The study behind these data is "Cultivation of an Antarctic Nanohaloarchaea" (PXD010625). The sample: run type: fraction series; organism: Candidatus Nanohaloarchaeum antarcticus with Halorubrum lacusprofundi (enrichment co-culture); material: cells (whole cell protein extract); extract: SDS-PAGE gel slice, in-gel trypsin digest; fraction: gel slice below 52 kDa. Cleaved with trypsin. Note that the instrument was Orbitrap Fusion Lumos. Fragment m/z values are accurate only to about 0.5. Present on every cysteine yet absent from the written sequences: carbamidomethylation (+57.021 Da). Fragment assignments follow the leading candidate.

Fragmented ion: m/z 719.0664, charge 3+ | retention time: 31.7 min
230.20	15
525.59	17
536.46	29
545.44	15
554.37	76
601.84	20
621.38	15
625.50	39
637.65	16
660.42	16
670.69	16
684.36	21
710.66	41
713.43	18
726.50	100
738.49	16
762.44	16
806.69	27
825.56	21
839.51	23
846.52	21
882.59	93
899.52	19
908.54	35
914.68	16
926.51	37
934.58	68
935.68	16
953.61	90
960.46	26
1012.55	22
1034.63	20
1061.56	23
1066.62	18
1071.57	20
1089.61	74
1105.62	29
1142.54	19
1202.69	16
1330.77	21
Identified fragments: [(554.37, "y(5)"), (625.50, "y(6)"), (726.50, "y(7)"), (825.56, "y(8)"), (882.59, "y(9)"), (953.61, "y(10)"), (1066.62, "y(11)"), (806.69, "y(16)^2+"), (230.20, "b(2)"), (839.51, "b(8)"), (926.51, "b(9)"), (1089.61, "b(10)"), (545.44, "b(10)^2+"), (1202.69, "b(11)"), (601.84, "b(11)^2+"), (637.65, "b(12)^2+"), (1330.77, "b(13)"), (908.54, "b(9)-H2O"), (1071.57, "b(10)-H2O"), (536.46, "b(10)-H2O^2+ or y(5)-H2O"), (713.43, "prec-H2O^3+")]
Peptide matches:
#1 DNVSKPVVSYIAGVTAPPGKR	99%
Modifications: none
Mass error: -1.1 ppm
Neutral mass: 2154.177 Da
Stretches of unproven order: D1-N2, V3-K5, P6-V8, P17-R21